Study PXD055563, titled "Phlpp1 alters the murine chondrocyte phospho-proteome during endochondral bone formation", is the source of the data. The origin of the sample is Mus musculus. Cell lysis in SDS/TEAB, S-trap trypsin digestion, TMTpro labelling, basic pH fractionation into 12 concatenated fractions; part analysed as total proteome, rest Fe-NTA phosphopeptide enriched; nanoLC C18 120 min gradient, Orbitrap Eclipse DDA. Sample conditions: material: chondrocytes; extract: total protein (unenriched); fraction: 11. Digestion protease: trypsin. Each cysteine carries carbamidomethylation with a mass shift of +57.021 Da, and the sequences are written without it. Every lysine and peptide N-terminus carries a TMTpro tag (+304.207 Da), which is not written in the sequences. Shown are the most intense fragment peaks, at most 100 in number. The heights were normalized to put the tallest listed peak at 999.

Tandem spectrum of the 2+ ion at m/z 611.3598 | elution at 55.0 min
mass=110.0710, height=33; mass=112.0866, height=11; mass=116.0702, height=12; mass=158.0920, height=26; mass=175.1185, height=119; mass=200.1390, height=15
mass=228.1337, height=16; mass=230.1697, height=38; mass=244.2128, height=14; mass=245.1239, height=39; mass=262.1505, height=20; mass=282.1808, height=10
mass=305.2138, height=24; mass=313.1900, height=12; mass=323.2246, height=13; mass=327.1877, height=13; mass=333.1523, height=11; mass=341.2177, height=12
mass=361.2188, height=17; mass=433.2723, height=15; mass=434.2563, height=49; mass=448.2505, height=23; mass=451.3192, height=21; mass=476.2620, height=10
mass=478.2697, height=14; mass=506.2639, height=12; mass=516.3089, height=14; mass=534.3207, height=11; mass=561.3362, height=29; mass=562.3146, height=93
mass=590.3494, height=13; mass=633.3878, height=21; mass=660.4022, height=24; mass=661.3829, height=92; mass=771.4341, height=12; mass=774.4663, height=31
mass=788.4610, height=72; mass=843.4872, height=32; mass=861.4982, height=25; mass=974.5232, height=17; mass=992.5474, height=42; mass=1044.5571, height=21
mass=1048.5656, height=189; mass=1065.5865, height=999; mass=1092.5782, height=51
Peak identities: y1 = 175.12; y2 = 262.15; y3 = 361.22; y4 = 448.25; y5 = 561.34; y6 = 660.40; y7 = 788.46; b1 = 434.26; b2 = 562.31; b3 = 661.38; b4 = 774.47; b5 = 861.50; y1-NH3 = 158.09; y2-NH3 = 245.12; y7-NH3 = 771.43; b5-H2O = 843.49; a2 = 534.32; a3 = 633.39; internal QVL = 341.22; Imm-R-NH3 = 112.09; cleaved tag = 305.21
Shortlist: {"EQVLSVSR": 0.99}
PTMs: only the fixed ones; Chemical formula: C46[13C]7H93N13[15N]2O17; Calculated mass: 1220.7049 Da; Bonds covered: 7 of 7; From protein: Lysosome-associated membrane glycoprotein 2 (Lamp2, P17047); Position in protein: 339-346; Organism: Mus musculus; Order not shown by the fragments: none